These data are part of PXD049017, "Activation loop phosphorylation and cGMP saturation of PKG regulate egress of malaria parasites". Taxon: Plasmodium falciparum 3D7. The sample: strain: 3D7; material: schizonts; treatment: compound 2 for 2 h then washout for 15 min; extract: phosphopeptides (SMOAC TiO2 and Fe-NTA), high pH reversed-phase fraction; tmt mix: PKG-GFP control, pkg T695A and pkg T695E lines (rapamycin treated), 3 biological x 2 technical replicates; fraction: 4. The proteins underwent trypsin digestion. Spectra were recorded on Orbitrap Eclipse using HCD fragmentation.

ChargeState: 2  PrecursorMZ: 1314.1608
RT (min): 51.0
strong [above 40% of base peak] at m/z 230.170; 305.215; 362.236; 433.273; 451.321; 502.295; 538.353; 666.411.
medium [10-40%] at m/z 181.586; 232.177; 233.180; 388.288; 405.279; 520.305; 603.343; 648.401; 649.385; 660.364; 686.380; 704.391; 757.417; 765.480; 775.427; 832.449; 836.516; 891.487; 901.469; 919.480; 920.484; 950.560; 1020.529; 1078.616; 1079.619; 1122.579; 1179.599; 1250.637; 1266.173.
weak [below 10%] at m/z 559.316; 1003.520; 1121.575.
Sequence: [TMTpro]-GAST[Phospho]TAGSTTGATTGANAVQSK[TMTpro] (prob. 45%); else [TMTpro]-GASTT[Phospho]AGSTTGATTGANAVQSK[TMTpro] (prob. 25%); else [TMTpro]-GAS[Phospho]TTAGSTTGATTGANAVQSK[TMTpro] (prob. 20%)
Protein match: Knob-associated histidine-rich protein (PF3D7_0202000, Q9TY99) | Species: Plasmodium falciparum | Observed mass: 2626.307 Da
What each peak is for the leading candidate: 305.215 is whole tag | 362.236 is b1 | 405.279 is a2 | 433.273 is b2 | 451.321 is y1 | 502.295 is b3-18 | 520.305 is b3 | 538.353 is y2 | 603.343 is b4-98 | 648.401 is y3-18 | 649.385 is y3-17 | 666.411 is y3 | 704.391 is b5-98 | 765.480 is y4 | 775.427 is b6-98 | 832.449 is b7-98 | 836.516 is y5 | 919.480 is b8-98 | 920.484 is b8-98 isotope | 950.560 is y6 | 1020.529 is b9-98 | 1078.616 is y8 | 1079.619 is y8 isotope | 1121.575 is b10-98 | 1122.579 is b10-98 isotope